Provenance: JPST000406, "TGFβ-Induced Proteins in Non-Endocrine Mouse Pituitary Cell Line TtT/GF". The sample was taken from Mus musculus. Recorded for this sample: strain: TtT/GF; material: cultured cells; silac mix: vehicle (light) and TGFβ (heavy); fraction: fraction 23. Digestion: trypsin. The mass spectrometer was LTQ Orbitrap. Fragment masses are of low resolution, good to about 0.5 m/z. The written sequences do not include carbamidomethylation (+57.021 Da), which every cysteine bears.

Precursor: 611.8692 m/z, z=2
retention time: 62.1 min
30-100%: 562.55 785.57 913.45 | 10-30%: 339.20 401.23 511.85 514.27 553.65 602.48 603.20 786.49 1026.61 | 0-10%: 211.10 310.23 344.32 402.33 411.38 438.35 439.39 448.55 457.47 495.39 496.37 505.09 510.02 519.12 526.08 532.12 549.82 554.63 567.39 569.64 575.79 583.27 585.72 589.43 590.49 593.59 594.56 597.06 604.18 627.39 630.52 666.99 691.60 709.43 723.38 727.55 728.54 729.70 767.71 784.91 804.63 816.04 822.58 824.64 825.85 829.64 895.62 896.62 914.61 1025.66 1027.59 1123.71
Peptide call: VPLQGTLLGYR[Label:13C(6)]
Confidence: 99%
Not ruled out: none
Elemental formula: C50[13C]6H93N15O15
Calculated monoisotopic mass: 1221.7177 Da
Precursor mass error: +5.0 ppm
Matched intensity: 72%
Bond coverage: 9 of 10
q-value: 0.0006
From protein: Tyrosine-protein kinase receptor UFO (Axl, Q00993)
Precursor neutral mass: 1221.724 Da
Ions assigned:
310.23: b3
344.32: y2
401.23: y3
402.33: y3+i
438.35: b4
439.39: b4+i
457.47: y8^2
495.39: b5
496.37: y4-18
514.27: y4
562.55: y10^2
603.20: precursor-18^2
627.39: y5
709.43: b7
728.54: y6
729.70: y6+i
785.57: y7
786.49: y7+i
804.63: b8-18
822.58: b8
895.62: y8-18
896.62: y8-17
913.45: y8
914.61: y8+i
1025.66: b10-17
1026.61: y9
1027.59: y9+i
1123.71: y10